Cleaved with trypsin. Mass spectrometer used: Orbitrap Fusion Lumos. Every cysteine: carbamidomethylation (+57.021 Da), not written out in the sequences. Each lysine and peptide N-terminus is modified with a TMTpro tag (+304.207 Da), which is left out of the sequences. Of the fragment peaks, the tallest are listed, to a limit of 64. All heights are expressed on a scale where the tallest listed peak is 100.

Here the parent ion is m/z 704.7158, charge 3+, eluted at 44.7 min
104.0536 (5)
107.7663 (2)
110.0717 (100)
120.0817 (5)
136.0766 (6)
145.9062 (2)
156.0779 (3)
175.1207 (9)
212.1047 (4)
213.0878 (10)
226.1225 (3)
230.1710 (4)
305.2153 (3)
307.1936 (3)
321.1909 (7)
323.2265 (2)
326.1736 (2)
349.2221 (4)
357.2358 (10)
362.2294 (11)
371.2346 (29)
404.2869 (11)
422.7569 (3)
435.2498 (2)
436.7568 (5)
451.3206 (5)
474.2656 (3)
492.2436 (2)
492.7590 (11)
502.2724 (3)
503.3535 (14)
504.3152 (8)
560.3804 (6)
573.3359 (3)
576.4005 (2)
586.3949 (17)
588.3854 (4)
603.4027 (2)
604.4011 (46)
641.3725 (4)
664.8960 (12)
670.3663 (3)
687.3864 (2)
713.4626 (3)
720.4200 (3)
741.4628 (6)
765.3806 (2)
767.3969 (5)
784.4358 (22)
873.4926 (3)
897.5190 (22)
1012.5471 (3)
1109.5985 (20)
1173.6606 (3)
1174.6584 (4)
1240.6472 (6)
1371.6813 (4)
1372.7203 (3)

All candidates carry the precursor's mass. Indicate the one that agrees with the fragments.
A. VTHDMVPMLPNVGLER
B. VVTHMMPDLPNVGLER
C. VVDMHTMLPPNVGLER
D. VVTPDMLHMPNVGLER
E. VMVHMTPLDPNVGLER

B (VVTHMMPDLPNVGLER). Matching the b and y ions to the spectrum gives 7 for A, 17 for B, 7 for C, 8 for D and 9 for E.

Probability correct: 0.99
Fragment annotation:
- 104.0536: imm(M)
- 110.0717: imm(H)
- 175.1207: y1
- 212.1047: int(PN)
- 213.0878: int(PD)
- 305.2153: intact tag
- 326.1736: int(PDL)
- 362.2294: b4-H2O++
- 371.2346: b4++
- 404.2869: b1
- 436.7568: b5++
- 474.2656: y4
- 502.2724: b6++
- 503.3535: b2
- 573.3359: y5
- 576.4005: a3
- 586.3949: b3-H2O
- 604.4011: b3
- 687.3864: y6
- 713.4626: a4
- 741.4628: b4
- 784.4358: y7
- 897.5190: y8
- 1012.5471: y9
- 1109.5985: y10
- 1240.6472: y11
- 1371.6813: y12